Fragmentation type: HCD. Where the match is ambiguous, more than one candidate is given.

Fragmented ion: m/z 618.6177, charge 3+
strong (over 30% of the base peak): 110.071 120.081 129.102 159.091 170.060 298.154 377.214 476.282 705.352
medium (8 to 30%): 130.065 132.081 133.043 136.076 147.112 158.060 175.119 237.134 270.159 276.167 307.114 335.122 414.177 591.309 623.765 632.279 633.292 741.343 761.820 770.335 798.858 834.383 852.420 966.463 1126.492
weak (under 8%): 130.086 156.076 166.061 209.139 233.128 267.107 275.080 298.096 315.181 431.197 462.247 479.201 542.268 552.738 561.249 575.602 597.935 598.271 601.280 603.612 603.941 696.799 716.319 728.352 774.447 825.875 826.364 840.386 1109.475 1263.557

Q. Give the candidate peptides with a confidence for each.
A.
1. WKFEHC(cam)NFNDVTTR | 0.99

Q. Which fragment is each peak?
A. 175.119 [y1]; 276.167 [y2]; 377.214 [y3]; 476.282 [y4]; 591.309 [y5]; 705.352 [y6]; 852.420 [y7]; 966.463 [y8]; 1126.492 [y9]; 696.799 [y11²⁺]; 770.335 [y12²⁺]; 834.383 [y13²⁺]; 315.181 [b2]; 462.247 [b3]; 728.352 [b5]; 1109.475 [y9-NH3]; 761.820 [y12-NH3²⁺]; 825.875 [y13-NH3²⁺]; 298.154 [b2-NH3]; 267.107 [int EH]; 275.080 [int C(cam)N]; 298.096 [int HC(cam)]; 414.177 [int FEH]; 542.268 [int KFEH]; 110.071 [H immonium]; 120.081 [F immonium]; 133.043 [C(cam) immonium]; 159.091 [W immonium]

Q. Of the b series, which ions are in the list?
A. b2, b3 and b5.